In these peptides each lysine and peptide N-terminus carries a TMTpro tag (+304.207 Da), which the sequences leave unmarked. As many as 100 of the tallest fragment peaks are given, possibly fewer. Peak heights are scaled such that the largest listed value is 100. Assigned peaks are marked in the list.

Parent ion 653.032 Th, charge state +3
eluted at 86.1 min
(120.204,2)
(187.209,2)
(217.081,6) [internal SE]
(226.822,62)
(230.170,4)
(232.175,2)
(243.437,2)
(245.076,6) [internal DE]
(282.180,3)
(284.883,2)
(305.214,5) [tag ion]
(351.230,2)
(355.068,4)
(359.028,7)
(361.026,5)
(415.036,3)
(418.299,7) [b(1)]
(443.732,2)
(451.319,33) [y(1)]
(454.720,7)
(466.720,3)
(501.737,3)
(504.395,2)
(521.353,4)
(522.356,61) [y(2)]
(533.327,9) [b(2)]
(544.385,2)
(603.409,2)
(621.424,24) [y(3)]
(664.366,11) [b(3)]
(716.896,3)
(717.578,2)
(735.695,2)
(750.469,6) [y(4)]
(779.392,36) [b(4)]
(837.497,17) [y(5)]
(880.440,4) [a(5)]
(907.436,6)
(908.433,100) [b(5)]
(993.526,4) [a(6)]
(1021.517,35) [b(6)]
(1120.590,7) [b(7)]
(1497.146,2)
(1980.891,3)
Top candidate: LDMDELVSEVAK 0.99
PTMs: only the fixed ones | Formula: C73[13C]14H147N15[15N]4O28S | Share of listed intensity explained: 72% | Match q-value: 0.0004 | Order not fixed by the main ion series: none

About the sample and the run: Protease used: trypsin. Mass spectrometer used: Orbitrap Fusion Lumos.